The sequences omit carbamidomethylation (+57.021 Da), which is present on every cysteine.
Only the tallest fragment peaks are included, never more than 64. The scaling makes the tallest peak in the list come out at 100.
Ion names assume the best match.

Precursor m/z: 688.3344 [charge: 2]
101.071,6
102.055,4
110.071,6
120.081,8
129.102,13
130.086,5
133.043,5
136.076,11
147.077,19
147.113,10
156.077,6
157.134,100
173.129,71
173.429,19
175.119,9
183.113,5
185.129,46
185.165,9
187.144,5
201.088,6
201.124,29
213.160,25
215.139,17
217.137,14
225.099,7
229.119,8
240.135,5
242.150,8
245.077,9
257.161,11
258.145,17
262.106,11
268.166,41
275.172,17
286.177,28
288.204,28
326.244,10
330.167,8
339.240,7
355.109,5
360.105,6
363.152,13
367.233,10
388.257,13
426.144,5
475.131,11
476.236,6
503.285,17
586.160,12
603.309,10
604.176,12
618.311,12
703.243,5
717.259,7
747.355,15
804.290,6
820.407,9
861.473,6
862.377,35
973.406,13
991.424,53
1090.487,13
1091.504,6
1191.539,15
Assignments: 147.113 y1 +K; 275.172 y2 +Q; 388.257 y3 +I; 503.285 y4 +D; 618.311 y5 +D; 747.355 y6 +E; 862.377 y7 +D; 991.424 y8 +E; 1090.487 y9 +V; 1191.539 y10 +T; 185.129 b2 +AI; 286.177 b3 +T; 129.102 y1-H2O; 130.086 y1-NH3; 257.161 y2-H2O; 258.145 y2-NH3; 973.406 y8-H2O; 268.166 b3-H2O; 367.233 b4-H2O; 157.134 a2; 173.129 int TV-CO; 183.113 int TV-H2O; 187.144 int IT-CO; 201.124 int TV; 215.139 int IT; 229.119 int VE; 242.150 int IQ; 245.077 int ED; 330.167 int TVE; 360.105 int DED; 475.131 int DEDD; 101.071 imm Q; 102.055 imm E
Interpretation: AITVEDEDDIQK 99%
Mods: none; Elemental formula: C57H94N14O25; Calculated monoisotopic mass: 1374.6515 Da; Mass error: +2.0 ppm; Share of listed intensity explained: 69%; Termini: one end was not made by the enzyme; Order taken from the database: A1-I2

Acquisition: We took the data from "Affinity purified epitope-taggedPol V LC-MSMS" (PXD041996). In terms of species, the sample is from Arabidopsis thaliana. Sample conditions: strain: T87 cell line; material: cultured cells; genotype: stably expressing 3xFLAG-10xHis-NRPE1 and GFP; extract: anti-FLAG affinity purified Pol V complex; medium: JPL3 medium. Proteins were digested with trypsin. Data were collected with HCD fragmentation on Q Exactive.